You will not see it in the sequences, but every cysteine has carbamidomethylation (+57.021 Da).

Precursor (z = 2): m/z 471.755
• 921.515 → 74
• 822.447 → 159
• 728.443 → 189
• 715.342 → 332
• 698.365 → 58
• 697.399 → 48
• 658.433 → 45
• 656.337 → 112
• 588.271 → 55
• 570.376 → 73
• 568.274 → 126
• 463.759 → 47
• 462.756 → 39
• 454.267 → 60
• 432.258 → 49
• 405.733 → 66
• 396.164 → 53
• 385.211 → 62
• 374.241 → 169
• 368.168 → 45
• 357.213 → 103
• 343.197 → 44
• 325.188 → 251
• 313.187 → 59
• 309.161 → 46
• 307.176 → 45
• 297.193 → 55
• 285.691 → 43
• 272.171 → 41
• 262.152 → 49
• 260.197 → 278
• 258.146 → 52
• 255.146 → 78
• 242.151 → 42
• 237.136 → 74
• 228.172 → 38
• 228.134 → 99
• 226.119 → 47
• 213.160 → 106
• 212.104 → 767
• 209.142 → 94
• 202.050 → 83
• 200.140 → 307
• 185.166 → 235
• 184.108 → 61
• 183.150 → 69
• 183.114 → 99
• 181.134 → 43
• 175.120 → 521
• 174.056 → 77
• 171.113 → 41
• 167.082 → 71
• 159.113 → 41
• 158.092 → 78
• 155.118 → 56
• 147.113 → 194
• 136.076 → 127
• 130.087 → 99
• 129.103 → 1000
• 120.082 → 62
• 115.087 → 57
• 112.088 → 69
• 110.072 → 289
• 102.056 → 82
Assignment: VKFYTER
Posterior probability: 0.90
Modifications: none
Theoretical neutral mass: 941.4971 Da
Backbone bonds with an ion: 3 of 6
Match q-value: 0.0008
Source protein: Glyceraldehyde-3-phosphate dehydrogenase (gpd-1, P54118)
Residues: 73-79
Protein's organism: Neurospora crassa
Order taken from the database: V1-K2, Y4-E6
Annotation:
mz,ion
175.120,y1
568.274,y4
715.342,y5
228.172,b2
158.092,y1-NH3
462.756,precursor-H2O^2
102.056,imm E
112.088,imm R-NH3
120.082,imm F
136.076,imm Y

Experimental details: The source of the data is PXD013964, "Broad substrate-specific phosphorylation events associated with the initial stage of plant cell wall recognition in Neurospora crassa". The biological source of the sample is Neurospora crassa. Experimental condition: strain: FGSC 2489; genotype: wild type; medium: Vogel's salts, pre-grown on 2% sucrose; treatment: D-xylose; dose: 2 mM; time: 2 minute. Enzymatic digestion was performed using trypsin. These spectra were measured on Q Exactive.